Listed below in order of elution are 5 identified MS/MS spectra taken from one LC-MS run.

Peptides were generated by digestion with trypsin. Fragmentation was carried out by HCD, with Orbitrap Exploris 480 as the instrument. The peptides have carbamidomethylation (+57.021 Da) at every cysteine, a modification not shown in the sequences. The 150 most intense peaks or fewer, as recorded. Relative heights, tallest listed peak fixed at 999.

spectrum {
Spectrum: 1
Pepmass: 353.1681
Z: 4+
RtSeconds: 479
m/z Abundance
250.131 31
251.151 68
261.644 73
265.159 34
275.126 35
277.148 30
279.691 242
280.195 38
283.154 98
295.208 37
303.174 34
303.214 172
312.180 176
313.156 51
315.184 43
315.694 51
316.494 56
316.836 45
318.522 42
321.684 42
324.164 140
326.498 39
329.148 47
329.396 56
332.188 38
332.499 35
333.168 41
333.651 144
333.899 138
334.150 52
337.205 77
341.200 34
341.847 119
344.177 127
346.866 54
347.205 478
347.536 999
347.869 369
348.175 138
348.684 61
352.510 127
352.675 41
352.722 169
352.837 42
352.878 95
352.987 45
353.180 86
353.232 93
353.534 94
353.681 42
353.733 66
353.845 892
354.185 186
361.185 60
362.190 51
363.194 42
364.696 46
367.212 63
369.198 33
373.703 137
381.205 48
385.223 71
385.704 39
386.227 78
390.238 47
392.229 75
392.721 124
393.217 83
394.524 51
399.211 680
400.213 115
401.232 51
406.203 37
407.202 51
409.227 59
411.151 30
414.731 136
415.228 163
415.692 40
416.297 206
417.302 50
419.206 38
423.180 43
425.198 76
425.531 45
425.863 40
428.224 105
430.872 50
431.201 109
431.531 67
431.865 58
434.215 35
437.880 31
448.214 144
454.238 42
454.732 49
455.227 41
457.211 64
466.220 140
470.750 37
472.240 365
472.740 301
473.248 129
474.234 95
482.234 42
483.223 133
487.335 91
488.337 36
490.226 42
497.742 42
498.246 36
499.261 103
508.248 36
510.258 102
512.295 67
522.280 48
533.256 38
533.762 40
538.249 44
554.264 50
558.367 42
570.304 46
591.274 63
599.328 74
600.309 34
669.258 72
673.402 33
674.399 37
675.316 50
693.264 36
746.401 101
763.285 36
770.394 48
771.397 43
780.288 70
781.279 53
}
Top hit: TQDASHGNSLSHR
Assignment confidence: 0.90
Peak annotations: 312.180 [y2 +HR], 399.211 [y3 +S], 512.295 [y4 +L], 599.328 [y5 +S], 770.394 [y7 +GN], 385.704 [y7^2+], 454.238 [y8^2+ +H], 497.742 [y9^2+ +S], 533.256 [y10^2+ +A], 381.205 [y3-H2O], 400.213 [y3 isotope], 498.246 [y9^2+ isotope], 533.762 [y10^2+ isotope], 771.397 [y7 isotope]

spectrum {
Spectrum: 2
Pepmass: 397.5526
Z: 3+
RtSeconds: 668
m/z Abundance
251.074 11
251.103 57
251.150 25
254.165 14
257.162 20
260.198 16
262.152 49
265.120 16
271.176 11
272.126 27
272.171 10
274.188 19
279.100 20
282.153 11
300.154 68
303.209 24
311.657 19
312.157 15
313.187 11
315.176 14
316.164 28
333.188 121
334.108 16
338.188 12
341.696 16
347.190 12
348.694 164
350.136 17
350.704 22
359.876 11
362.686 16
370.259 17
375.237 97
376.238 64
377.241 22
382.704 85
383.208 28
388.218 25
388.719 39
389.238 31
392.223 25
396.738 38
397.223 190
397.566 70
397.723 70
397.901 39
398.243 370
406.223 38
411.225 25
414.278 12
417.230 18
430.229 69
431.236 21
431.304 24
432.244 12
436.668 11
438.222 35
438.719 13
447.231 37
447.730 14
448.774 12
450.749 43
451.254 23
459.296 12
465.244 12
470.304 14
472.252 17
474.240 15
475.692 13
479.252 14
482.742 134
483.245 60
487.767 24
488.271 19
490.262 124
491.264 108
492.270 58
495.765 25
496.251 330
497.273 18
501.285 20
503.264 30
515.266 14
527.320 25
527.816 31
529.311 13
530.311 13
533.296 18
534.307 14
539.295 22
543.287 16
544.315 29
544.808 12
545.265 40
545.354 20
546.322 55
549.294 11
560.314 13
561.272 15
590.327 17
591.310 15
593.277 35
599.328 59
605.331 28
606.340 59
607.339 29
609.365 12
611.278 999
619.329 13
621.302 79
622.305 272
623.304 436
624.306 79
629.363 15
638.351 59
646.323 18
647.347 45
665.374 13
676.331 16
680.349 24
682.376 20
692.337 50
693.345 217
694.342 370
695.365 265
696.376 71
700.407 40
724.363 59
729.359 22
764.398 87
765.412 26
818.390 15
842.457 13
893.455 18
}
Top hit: LIAEAM(ox)DKVGK
Assignment confidence: 0.90
Peak annotations: 303.209 [y3 +VGK], 431.304 [y4 +K], 546.322 [y5 +D], 347.190 [y6^2+ +M(ox)], 764.398 [y7 +A], 382.704 [y7^2+], 893.455 [y8 +E], 447.231 [y8^2+], 482.742 [y9^2+ +A], 539.295 [y10^2+ +I], 414.278 [y4-NH3], 529.311 [y5-NH3], 676.331 [y6-NH3], 338.188 [y6-H2O^2+], 700.407 [y7-CH4SO], 438.222 [y8-H2O^2+], 450.749 [y9-CH4SO^2+], 474.240 [y9-NH3^2+], 383.208 [y7^2+ isotope], 447.730 [y8^2+ isotope], 451.254 [y9-CH4SO^2+ isotope], 483.245 [y9^2+ isotope]

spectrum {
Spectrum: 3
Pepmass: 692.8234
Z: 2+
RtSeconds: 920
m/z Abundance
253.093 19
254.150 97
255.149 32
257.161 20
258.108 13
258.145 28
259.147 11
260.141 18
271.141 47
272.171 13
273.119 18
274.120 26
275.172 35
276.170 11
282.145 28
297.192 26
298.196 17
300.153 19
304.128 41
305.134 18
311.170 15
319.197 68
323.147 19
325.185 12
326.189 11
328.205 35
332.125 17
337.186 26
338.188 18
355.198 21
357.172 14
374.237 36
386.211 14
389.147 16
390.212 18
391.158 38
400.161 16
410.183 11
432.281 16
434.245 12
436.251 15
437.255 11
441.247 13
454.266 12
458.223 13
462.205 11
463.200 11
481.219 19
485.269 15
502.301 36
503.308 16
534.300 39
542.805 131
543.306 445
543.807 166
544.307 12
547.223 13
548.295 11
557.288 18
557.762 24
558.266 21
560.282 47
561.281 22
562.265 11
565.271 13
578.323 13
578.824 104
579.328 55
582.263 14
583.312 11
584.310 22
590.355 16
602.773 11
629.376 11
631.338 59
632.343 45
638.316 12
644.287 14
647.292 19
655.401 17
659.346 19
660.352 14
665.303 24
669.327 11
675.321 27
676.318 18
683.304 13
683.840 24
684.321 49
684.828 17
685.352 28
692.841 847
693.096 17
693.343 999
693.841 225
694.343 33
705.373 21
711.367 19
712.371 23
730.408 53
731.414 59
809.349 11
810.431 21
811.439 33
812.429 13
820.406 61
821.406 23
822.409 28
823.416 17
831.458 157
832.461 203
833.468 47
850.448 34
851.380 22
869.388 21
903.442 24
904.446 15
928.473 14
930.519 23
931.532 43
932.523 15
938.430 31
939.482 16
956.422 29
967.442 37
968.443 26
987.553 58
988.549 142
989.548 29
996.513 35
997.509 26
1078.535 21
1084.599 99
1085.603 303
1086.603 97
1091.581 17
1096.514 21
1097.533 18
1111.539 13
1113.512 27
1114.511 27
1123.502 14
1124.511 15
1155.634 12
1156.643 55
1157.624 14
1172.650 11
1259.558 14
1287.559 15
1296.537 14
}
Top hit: VGNFMDDSSITAK
Assignment confidence: 0.90
Peak annotations: 319.197 [y3 +TAK], 432.281 [y4 +I], 967.442 [y9], 1114.511 [y10 +F], 557.762 [y10^2+], 271.141 [b3 +VGN], 558.266 [y10^2+ isotope], 968.443 [y9 isotope]
Probable second peptide in the scan: EVAPGVTVEQVQK, charge 2, m/z 692.38; its peaks: 275.172 [y2], 300.153 [b3], 502.301 [y4], 631.338 [y5], 730.408 [y6], 831.458 [y7], 987.553 [y9], 1084.599 [y10], 1155.634 [y11]

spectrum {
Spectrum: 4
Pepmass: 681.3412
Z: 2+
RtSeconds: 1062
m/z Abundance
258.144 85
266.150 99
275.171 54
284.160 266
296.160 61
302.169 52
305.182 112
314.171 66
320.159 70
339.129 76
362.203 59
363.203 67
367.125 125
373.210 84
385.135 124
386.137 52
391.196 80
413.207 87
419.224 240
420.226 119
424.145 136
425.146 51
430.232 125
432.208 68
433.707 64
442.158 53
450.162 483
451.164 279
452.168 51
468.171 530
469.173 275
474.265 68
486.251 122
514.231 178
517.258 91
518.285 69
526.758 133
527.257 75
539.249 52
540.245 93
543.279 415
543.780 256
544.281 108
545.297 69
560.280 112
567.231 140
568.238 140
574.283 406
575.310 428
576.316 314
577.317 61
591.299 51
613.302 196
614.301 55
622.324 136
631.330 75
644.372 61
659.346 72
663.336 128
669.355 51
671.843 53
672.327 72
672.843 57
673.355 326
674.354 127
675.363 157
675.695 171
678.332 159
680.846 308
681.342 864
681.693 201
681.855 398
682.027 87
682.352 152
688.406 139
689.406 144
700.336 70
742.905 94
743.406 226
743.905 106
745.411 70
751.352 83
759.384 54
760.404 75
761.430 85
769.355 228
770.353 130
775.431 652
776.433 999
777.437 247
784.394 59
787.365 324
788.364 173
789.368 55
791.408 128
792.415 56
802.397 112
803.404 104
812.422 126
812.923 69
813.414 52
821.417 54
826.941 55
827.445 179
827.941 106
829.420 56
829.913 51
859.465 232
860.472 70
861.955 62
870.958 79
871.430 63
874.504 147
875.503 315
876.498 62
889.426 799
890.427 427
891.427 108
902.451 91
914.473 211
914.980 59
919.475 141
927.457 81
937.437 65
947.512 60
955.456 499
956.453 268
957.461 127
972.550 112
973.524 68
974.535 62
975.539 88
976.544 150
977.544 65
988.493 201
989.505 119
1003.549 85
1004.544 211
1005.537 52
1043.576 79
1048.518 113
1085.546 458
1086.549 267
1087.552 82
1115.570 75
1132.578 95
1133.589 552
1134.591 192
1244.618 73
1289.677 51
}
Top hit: EALEQLSTDEVK
Assignment confidence: 0.90
Peak annotations: 591.299 [y5], 678.332 [y6 +S], 791.408 [y7 +L], 919.475 [y8 +Q], 1048.518 [y9 +E], 314.171 [b3 +EAL], 902.451 [y8-NH3], 296.160 [b3-H2O], 681.342 [parent^2+], 792.415 [y7 isotope]

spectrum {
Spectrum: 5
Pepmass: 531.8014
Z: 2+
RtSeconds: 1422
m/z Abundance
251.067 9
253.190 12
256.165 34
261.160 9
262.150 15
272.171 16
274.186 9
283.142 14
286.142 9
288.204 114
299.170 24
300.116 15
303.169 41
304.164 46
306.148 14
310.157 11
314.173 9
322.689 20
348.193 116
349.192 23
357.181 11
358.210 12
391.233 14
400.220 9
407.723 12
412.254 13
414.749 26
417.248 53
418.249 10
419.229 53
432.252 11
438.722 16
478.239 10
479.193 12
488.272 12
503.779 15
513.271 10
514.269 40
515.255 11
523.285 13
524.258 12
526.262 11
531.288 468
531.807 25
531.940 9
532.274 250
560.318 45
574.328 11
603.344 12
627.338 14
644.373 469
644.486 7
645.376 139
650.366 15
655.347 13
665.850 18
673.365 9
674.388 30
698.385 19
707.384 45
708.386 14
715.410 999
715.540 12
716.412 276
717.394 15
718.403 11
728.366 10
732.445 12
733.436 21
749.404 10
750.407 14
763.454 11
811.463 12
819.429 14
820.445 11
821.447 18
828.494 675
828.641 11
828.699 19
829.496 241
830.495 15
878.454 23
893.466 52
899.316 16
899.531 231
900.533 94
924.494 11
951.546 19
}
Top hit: YAIALNLER
Assignment confidence: 0.99
Peak annotations: 304.164 [y2 +ER], 417.248 [y3 +L], 644.373 [y5 +LN], 322.689 [y5^2+], 715.410 [y6 +A], 358.210 [y6^2+], 828.494 [y7 +I], 414.749 [y7^2+], 899.531 [y8 +A], 348.193 [b3 +YAI], 419.229 [b4 +A], 400.220 [y3-NH3], 314.173 [y5-NH3^2+], 698.385 [y6-NH3], 811.463 [y7-NH3], 391.233 [a4], 523.285 [parent-NH3^2+], 256.165 [int(AIA)], 299.170 [int(ALN)], 412.254 [int(IALN)], 349.192 [b3 isotope], 418.249 [y3 isotope], 645.376 [y5 isotope], 716.412 [y6 isotope], 829.496 [y7 isotope], 830.495 [y7 2nd isotope], 900.533 [y8 isotope]